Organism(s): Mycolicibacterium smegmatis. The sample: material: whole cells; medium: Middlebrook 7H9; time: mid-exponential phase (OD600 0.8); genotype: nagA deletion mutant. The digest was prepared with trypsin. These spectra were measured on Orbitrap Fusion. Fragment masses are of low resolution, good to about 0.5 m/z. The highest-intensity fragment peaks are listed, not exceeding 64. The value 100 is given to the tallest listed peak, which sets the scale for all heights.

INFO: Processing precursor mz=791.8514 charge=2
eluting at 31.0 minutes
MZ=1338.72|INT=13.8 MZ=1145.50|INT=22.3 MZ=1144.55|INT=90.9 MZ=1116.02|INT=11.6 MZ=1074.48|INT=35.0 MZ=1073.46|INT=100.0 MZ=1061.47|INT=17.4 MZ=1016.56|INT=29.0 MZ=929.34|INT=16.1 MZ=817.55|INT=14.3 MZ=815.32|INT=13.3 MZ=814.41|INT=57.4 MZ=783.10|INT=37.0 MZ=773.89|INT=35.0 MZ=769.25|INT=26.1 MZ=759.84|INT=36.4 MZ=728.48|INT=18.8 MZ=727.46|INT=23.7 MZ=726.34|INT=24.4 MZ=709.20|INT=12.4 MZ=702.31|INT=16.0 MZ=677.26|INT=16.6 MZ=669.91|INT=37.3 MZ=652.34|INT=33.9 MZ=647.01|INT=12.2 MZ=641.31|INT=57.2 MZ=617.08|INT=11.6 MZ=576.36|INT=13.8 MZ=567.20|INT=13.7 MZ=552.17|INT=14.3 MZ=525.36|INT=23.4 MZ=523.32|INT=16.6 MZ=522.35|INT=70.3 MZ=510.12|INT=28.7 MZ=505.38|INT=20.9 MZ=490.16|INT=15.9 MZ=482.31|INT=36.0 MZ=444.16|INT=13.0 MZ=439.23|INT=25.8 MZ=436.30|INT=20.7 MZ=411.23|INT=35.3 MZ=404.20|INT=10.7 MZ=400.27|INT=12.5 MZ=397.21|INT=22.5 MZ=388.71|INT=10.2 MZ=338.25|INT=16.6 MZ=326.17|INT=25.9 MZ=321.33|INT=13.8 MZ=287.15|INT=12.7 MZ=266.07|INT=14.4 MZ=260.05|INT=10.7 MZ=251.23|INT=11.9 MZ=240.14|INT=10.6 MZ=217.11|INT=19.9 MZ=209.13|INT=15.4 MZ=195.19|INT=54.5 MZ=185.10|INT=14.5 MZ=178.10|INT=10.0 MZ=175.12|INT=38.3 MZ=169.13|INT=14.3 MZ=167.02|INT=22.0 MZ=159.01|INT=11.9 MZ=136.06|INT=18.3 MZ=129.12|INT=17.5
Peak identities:
175.12: y1
338.25: y2
522.35: y4
814.41: y6
929.34: y7
1016.56: y8
1073.46: y9
1144.55: y10
641.31: y11²⁺
1338.72: y12
669.91: y12²⁺
439.23: b4
510.12: b5
567.20: b6
769.25: b8
1061.47: b10
217.11: a2
411.23: a4
482.31: a5
783.10: precursor-H2O²⁺
136.06: imm. Y
523.32: y4 isotope
815.32: y6 isotope
1074.48: y9 isotope
1145.50: y10 isotope
Peptide: LMGHAGSDYEPSYR - 0.99
Mods: none
Chemical formula: C68H99N19O23S
Calculated mass: 1581.6882 Da
Cleavages seen: 10 of 13
Species: Mycolicibacterium smegmatis
Order not fixed by the main ion series: L1-M2, Y9-E10, P11-S12